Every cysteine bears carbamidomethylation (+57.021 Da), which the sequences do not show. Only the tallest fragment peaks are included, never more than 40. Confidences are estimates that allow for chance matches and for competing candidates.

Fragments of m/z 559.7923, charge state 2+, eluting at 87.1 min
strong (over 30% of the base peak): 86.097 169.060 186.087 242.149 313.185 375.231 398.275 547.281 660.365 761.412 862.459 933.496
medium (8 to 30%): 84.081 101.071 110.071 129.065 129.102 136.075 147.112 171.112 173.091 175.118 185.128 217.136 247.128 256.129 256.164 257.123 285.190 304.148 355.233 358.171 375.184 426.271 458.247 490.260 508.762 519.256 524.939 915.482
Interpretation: GQATTLGN[+0.9840]SLR, high, 99%
Formula: C45H79N15O18; Precursor mass error: -2.4 ppm; Bonds covered: 8 of 10; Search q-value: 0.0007; Measured neutral mass: 1117.570 Da
Annotation: y_1 175.118, y_3 375.231, y_4 490.260, y_5 547.281, y_6 660.365, y_7 761.412, y_8 862.459, y_9 933.496, b_2 186.087, b_3 257.123, b_4 358.171, y_9-H2O 915.482, y_9-H2O++ 458.247, b_2-NH3 169.060, int LG 171.112, int AT 173.091, imm. L/I 86.097, imm. Q 101.071

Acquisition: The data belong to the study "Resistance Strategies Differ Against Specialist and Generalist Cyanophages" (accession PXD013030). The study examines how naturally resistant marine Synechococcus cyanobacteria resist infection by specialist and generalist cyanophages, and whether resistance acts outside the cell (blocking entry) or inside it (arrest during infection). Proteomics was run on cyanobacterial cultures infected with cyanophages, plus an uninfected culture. Sample conditions: organism: Synechococcus; treatment: cyanophage infection. The enzyme used for digestion was trypsin. The spectra come from Q Exactive, and fragmentation was by HCD.